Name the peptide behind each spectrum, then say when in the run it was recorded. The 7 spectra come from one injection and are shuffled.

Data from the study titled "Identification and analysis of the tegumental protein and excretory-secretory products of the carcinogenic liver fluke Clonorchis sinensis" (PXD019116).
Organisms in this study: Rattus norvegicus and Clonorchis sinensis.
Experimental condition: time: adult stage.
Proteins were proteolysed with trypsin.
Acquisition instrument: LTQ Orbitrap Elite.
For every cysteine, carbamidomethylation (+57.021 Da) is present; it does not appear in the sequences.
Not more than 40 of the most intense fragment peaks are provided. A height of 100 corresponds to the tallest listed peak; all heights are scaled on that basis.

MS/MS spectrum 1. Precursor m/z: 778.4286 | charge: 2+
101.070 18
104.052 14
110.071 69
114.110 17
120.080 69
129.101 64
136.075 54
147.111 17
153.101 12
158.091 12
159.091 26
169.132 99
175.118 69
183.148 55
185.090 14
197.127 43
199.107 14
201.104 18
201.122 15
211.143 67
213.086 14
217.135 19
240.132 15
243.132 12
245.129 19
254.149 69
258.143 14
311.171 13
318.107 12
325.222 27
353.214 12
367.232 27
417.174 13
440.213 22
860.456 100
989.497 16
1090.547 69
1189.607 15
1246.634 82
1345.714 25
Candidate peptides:
1) LPVGVTEPVNEFVR: 99%
Fragment ions: y1 (175.118); y7 (860.456); y8 (989.497); y9 (1090.547); y10 (1189.607); y11 (1246.634); y12 (1345.714); b2 (211.143); b4 (367.232); y1-NH3 (158.091); a2 (183.148); int PV-CO (169.132); int PV (197.127); int VT (201.122); int GVT-H2O (240.132); int PVG (254.149); int GVT (258.143); int PVN (311.171); int PVGV (353.214); int EPVN (440.213); F immonium (120.080)
RT: 29.1 min

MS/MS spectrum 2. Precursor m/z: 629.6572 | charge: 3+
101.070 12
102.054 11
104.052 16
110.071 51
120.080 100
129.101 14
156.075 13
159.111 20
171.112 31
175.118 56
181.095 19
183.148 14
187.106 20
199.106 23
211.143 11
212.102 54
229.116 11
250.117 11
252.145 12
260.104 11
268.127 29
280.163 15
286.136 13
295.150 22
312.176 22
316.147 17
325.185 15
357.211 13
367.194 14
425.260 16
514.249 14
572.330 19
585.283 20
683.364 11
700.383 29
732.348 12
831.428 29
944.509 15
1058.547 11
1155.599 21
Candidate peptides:
1) PTSVEAFPNLMQFIHR: 99%
Fragment ions: y1 (175.118); y2 (312.176); y3 (425.260); y4 (572.330); y5 (700.383); y6 (831.428); y7 (944.509); y8 (1058.547); y9 (1155.599); b2 (199.106); b3 (286.136); b5 (514.249); b6 (585.283); b7 (732.348); y2-NH3 (295.150); y5-NH3 (683.364); b2-H2O (181.095); b3-H2O (268.127); b4-H2O (367.194); a2 (171.112); int SV-CO (159.111); int SV (187.106); int PN (212.102); int VE (229.116); int MQ (260.104); int SVE (316.147); int PNL (325.185); Q immonium (101.070); E immonium (102.054); M immonium (104.052); H immonium (110.071); F immonium (120.080)
RT: 42.9 min

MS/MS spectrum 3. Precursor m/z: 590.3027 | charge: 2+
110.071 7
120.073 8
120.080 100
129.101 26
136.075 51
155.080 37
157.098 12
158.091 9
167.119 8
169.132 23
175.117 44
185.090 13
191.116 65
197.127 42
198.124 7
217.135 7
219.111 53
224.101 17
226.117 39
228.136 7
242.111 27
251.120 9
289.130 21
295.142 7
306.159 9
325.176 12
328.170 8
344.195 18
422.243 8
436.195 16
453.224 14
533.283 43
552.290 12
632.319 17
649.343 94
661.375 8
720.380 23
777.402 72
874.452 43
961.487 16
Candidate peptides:
1) FASPGAPVFMR: 99%
Fragment ions: y1 (175.117); y2 (306.159); y3 (453.224); y4 (552.290); y5 (649.343); y5(2+) (325.176); y6 (720.380); y7 (777.402); y9 (961.487); b2 (219.111); y1-NH3 (158.091); y2-NH3 (289.130); y3-NH3 (436.195); y5-NH3 (632.319); a2 (191.116); int PG (155.080); int SP-CO (157.098); int PV-CO (169.132); int SP (185.090); int PV (197.127); int SPG-H2O (224.101); int PGA (226.117); int SPG (242.111); int PVF (344.195); F immonium (120.080)
RT: 23.2 min

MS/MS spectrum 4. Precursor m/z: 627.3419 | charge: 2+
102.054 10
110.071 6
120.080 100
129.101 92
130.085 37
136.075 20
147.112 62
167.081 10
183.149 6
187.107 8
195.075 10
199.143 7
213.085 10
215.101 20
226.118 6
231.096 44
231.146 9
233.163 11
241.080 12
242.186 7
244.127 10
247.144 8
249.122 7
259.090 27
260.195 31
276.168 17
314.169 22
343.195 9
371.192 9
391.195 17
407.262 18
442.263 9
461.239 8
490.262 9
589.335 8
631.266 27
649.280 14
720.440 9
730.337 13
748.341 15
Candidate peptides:
1) EEFKDVVFLK: 99%
Fragment ions: y1 (147.112); y2 (260.195); y3 (407.262); b2 (259.090); b5 (649.280); b6 (748.341); y1-H2O (129.101); y1-NH3 (130.085); y2-H2O (242.186); b2-H2O (241.080); b5-H2O (631.266); b6-H2O (730.337); a1 (102.054); a2 (231.096); int DV-CO (187.107); int VV (199.143); int DV (215.101); int KD (244.127); int VF (247.144); int FK (276.168); int DVV (314.169); int KDV (343.195); int FKD (391.195); int KDVV (442.263); int DVVF (461.239); int FKDV (490.262); F immonium (120.080)
RT: 25.2 min

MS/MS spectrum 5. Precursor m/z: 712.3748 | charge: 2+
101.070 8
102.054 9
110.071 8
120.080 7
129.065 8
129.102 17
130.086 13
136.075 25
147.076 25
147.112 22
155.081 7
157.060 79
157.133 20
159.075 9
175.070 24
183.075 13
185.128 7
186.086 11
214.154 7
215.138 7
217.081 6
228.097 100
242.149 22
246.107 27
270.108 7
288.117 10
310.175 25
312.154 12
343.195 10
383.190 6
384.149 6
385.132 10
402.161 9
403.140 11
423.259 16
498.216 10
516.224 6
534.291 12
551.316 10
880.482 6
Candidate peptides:
1) SSALNADTLQLYK: 99%
Fragment ions: y1 (147.112); y2 (310.175); y3 (423.259); y4 (551.316); y7 (880.482); b2 (175.070); b3 (246.107); y1-H2O (129.102); y1-NH3 (130.086); y4-NH3 (534.291); b2-H2O (157.060); b3-H2O (228.097); a2 (147.076); int AL-CO (157.133); int SA (159.075); int AL (185.128); int NA (186.086); int LQ-CO (214.154); int TL (215.138); int DT (217.081); int LQ (242.149); int ADT-H2O (270.108); int ADT (288.117); int TLQ (343.195); int NADT (402.161); Q immonium (101.070); Y immonium (136.075)
RT: 23.9 min

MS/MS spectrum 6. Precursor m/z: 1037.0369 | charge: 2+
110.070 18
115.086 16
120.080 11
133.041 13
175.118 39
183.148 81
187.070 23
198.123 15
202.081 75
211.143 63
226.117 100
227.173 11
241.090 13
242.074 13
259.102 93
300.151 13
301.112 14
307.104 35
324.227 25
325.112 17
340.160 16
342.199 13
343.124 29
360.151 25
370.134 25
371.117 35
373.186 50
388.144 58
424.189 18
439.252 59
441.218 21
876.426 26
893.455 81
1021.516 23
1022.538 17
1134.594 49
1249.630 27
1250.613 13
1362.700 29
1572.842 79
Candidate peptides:
1) SNGEIPILDIQPQNIHER: 99%
Fragment ions: y1 (175.118); y3 (441.218); y7 (893.455); y8 (1021.516); y9 (1134.594); y10 (1249.630); y11 (1362.700); y13 (1572.842); b2 (202.081); b3 (259.102); b4 (388.144); y3-NH3 (424.189); y7-NH3 (876.426); b3-H2O (241.090); b3-NH3 (242.074); b4-H2O (370.134); b4-NH3 (371.117); a4 (360.151); int IP-CO (183.148); int GE (187.070); int QP-CO (198.123); int IP (211.143); int QP (226.117); int IL (227.173); int GEI (300.151); int NGE (301.112); int IPI (324.227); int PQN (340.160); int ILD (342.199); int PILD (439.252); H immonium (110.070)
RT: 29.4 min

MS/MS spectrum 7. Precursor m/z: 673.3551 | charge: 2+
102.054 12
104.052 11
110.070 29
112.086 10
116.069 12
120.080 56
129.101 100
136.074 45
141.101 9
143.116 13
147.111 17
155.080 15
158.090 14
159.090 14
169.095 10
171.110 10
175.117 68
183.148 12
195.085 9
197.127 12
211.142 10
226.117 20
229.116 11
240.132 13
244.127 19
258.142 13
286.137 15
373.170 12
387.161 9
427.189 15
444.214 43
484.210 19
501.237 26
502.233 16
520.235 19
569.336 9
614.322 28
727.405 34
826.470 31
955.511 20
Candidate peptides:
1) FDKEVILGPGDR: 99%
Fragment ions: y1 (175.117); y4 (444.214); y5 (501.237); y6 (614.322); y7 (727.405); y8 (826.470); y9 (955.511); b4 (520.235); y1-NH3 (158.090); y4-NH3 (427.189); y5-NH3 (484.210); int LG-CO (143.116); int GP (155.080); int LG (171.110); int EV (229.116); int KE-H2O (240.132); int DK (244.127); int KE (258.142); int DKE (373.170); E immonium (102.054); R-NH3 immonium (112.086); F immonium (120.080)
RT: 19.6 min